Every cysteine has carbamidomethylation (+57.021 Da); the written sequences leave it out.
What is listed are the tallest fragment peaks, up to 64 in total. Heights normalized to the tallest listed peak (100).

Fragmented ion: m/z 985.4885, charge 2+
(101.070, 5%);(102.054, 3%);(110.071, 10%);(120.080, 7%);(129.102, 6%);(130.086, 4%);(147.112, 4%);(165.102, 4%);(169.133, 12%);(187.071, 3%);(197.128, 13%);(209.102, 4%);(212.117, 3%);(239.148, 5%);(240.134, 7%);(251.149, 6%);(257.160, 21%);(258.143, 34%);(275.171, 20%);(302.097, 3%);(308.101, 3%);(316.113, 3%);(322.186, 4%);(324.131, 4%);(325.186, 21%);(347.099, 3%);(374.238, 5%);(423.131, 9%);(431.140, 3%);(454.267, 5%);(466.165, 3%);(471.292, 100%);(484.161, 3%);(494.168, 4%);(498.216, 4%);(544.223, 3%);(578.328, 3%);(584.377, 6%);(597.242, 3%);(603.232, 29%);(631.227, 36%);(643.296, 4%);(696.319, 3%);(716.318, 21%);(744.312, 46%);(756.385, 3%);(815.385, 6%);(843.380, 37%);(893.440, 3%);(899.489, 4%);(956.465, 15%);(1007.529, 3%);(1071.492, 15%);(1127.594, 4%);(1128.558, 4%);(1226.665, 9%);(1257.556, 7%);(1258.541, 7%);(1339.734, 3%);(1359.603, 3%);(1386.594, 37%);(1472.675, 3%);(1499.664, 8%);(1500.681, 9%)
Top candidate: FCDAHLVLDGEEIPVQK (prob. 0.99)
Theoretical neutral mass: 1968.9615 Da | Mass error: +0.5 ppm | Bonds covered: 14 of 16 | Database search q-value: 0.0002 | Precursor neutral mass: 1968.962 Da | Residues whose order the peaks leave open: F1-C2, G10-E11
Peak labels:
- 101.070: imm Q
- 102.054: imm E
- 110.071: imm H
- 120.080: imm F
- 129.102: y1-H2O
- 130.086: y1-NH3
- 147.112: y1
- 169.133: internal PV-CO
- 187.071: internal DA
- 197.128: internal PV
- 209.102: internal AH
- 251.149: internal HL
- 257.160: y2-H2O
- 258.143: y2-NH3
- 275.171: y2
- 302.097: internal DGE
- 308.101: b2
- 316.113: internal GEE
- 322.186: internal AHL
- 324.131: internal DAH
- 325.186: internal PVQ
- 347.099: internal CDA
- 374.238: y3
- 423.131: b3
- 431.140: internal DGEE
- 454.267: y4-NH3
- 471.292: y4
- 484.161: internal CDAH
- 494.168: b4
- 584.377: y5
- 603.232: a5
- 631.227: b5
- 716.318: a6
- 744.312: b6
- 815.385: a7
- 843.380: b7
- 899.489: y8
- 956.465: b8
- 1071.492: b9
- 1127.594: y10
- 1226.665: y11
- 1257.556: b11
- 1339.734: y12
- 1386.594: b12
- 1499.664: b13

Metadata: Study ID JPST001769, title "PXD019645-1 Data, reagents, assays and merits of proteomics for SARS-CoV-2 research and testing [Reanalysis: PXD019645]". Digestion of the proteins employed trypsin. MS used: Orbitrap Fusion Lumos.